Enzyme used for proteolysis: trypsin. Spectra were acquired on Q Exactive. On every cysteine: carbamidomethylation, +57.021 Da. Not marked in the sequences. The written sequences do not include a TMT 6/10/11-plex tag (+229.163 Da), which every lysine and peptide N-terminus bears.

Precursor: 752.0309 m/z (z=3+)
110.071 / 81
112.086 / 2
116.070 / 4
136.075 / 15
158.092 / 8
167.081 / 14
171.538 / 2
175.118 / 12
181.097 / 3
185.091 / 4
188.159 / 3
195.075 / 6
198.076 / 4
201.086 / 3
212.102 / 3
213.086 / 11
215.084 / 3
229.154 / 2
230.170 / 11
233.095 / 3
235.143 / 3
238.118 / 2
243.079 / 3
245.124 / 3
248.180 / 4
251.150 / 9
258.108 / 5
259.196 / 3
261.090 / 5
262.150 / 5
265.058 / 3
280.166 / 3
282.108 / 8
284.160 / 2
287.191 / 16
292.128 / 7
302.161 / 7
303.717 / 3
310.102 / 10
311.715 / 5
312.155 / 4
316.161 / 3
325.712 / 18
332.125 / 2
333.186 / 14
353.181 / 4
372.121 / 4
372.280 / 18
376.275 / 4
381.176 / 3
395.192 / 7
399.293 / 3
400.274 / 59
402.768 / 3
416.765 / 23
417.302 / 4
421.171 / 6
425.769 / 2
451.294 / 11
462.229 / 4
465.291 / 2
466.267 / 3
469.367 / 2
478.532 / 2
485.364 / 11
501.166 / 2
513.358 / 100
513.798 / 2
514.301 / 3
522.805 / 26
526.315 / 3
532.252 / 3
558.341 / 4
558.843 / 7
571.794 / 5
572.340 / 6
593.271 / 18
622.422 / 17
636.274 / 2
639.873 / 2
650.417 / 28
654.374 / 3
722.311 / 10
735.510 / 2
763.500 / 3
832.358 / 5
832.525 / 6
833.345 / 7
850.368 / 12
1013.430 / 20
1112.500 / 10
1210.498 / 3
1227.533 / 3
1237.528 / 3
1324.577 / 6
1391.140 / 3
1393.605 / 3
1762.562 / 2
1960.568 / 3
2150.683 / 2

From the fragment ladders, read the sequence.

Charge 3+ and m/z 752.0309 put the neutral mass of the precursor at 2253.071 Da.

y fragments, read from the C-terminus, starting with one water and one proton (19.018):
y1 175.118: +156.100 = R
y2 262.150: +87.032 = S
y3 333.186: +71.036 = A
y4 462.229: +129.043 = E
y5 593.271: +131.042 = M
y6 722.311: +129.040 = E
y7 850.368: +128.057 = Q
y8 1013.430: +163.062 = Y
y9 1112.500: +99.070 = V
y10 1227.533: +115.033 = D
y11 1324.577: +97.044 = P
Delta (MH+ - last y): 929.50 = residues left unassigned

b ions in order from the N-terminus, measured from a proton (1.007):
b1 287.191: +286.184 = G with the terminal +229.16
b2 400.274: +113.083 = L/I
b3 513.358: +113.084 = L/I
b4 650.417: +137.059 = H
b5 763.500: +113.083 = L/I

Across the two ladders, b 763.500 to the complement of y 1324.577: 167.01 = S(+79.97)

We match the spectrum to GILHLS(ph)PDVYQEMEASR, calculated mass 2253.070 Da. Caveat: nothing in these steps tells L from I.

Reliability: very strong, 99%
Peak assignments:
m/z 110.071: imm. H
m/z 112.086: imm. R-NH3
m/z 136.075: imm. Y
m/z 158.092: y1-NH3
m/z 175.118: y1
m/z 185.091: int. PD-CO
m/z 201.086: int. EA
m/z 213.086: int. PD
m/z 230.170: intact tag
m/z 233.095: int. EM-CO
m/z 243.079: int. EM-H2O
m/z 245.124: y2-NH3
m/z 251.150: int. LH
m/z 258.108: int. QE
m/z 259.196: a1
m/z 261.090: int. EM
m/z 262.150: y2
m/z 265.058: int. S(ph)P
m/z 287.191: b1
m/z 292.128: int. YQ
m/z 312.155: int. PDV
m/z 316.161: y3-NH3
m/z 325.712: b4^2
m/z 332.125: int. MEA
m/z 333.186: y3
m/z 372.280: a2
m/z 400.274: b2
m/z 416.765: b6-H3PO4^2
m/z 421.171: int. YQE
m/z 462.229: y4
m/z 465.291: b7-H3PO4^2
m/z 485.364: a3
m/z 513.358: b3
m/z 522.805: b8-H3PO4^2
m/z 571.794: b8^2
m/z 572.340: b9-H3PO4^2
m/z 593.271: y5
m/z 622.422: a4
m/z 650.417: b4
m/z 722.311: y6
m/z 735.510: a5
m/z 763.500: b5
m/z 832.358: y7-H2O
m/z 832.525: b6-H3PO4
m/z 833.345: y7-NH3
m/z 850.368: y7
m/z 1013.430: y8
m/z 1112.500: y9
m/z 1210.498: y10-NH3
m/z 1227.533: y10
m/z 1324.577: y11
m/z 1393.605: y12-H3PO4